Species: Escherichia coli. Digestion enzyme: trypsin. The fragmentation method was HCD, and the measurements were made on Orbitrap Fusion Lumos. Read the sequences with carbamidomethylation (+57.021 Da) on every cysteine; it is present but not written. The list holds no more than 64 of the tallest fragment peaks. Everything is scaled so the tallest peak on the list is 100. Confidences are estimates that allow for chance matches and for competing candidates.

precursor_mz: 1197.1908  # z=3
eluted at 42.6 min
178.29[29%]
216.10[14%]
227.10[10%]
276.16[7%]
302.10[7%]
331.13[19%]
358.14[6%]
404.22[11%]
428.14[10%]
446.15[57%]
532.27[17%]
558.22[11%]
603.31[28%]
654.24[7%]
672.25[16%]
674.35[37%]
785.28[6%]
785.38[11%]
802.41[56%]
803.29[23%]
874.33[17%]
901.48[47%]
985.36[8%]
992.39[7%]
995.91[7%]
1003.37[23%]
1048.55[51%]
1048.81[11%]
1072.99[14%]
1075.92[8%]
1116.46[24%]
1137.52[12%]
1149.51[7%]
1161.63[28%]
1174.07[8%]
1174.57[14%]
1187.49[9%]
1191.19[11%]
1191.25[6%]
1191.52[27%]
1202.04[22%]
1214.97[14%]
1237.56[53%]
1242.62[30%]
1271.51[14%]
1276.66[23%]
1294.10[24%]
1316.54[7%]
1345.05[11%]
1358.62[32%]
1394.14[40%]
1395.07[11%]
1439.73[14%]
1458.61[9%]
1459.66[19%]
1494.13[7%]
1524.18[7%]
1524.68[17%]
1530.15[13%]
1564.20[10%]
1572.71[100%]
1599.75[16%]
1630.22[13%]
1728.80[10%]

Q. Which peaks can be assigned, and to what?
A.
| m/z | ion |
|---|---|
| 276.16 | y2 +EK |
| 404.22 | y3 +Q |
| 532.27 | y4 +Q |
| 603.31 | y5 +A |
| 674.35 | y6 +A |
| 802.41 | y7 +Q |
| 901.48 | y8 +V |
| 1048.55 | y9 +F |
| 1161.63 | y10 +L |
| 1276.66 | y11 +D |
| 1439.73 | y12 +Y |
| 1599.75 | y13 +C |
| 1728.80 | y14 +E |
| 1072.99 | y17²⁺ +CKQ |
| 1137.52 | y18²⁺ +E |
| 1202.04 | y19²⁺ +E |
| 1237.56 | y20²⁺ +A |
| 1294.10 | y21²⁺ +I |
| 1358.62 | y22²⁺ +E |
| 1394.14 | y23²⁺ +A |
| 1459.66 | y24²⁺ +M |
| 1524.18 | y25²⁺ +E |
| 1572.71 | y26²⁺ +P |
| 1630.22 | y27²⁺ +D |
| 216.10 | b3 +SGA |
| 331.13 | b4 +D |
| 446.15 | b5 +D |
| 672.25 | b7 +PE |
| 803.29 | b8 +M |
| 874.33 | b9 +A |
| 1003.37 | b10 +E |
| 1116.46 | b11 +I |
| 1187.49 | b12 +A |
| 1316.54 | b13 +E |
| 995.91 | b18²⁺ |
| 1075.92 | b19²⁺ +C |
| 1214.97 | b21²⁺ +YD |
| 1271.51 | b22²⁺ +L |
| 1345.05 | b23²⁺ +F |
| 1458.61 | b25²⁺ +VQ |
| 1494.13 | b26²⁺ +A |
| 785.38 | y7-NH3 |
| 1564.20 | y26-NH3²⁺ |
| 428.14 | b5-H2O |
| 654.24 | b7-H2O |
| 785.28 | b8-H2O |
| 985.36 | b10-H2O |
| 1191.19 | p-H2O³⁺ |
| 1191.52 | p-NH3³⁺ |
| 227.10 | int PE |
| 302.10 | int ADD |
| 358.14 | int PEM |
| 558.22 | int PEMAE |
| 1524.68 | y25²⁺+i |

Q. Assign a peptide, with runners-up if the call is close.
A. SGADDPEMAEIAEECKQECYDLFVQAAQQEK
Conf.: 0.99

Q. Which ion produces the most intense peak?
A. m/z: 1572.71 | Ion: y26²⁺ | Description: the last 26 residues (PEMAEIAEECKQECYDLFVQAAQQEK), charge 2+

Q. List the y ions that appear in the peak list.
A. y2, y3, y4, y5, y6, y7, y8, y9, y10, y11, y12, y13, y14, y17, y18, y19, y20, y21, y22, y23, y24, y25, y26 and y27.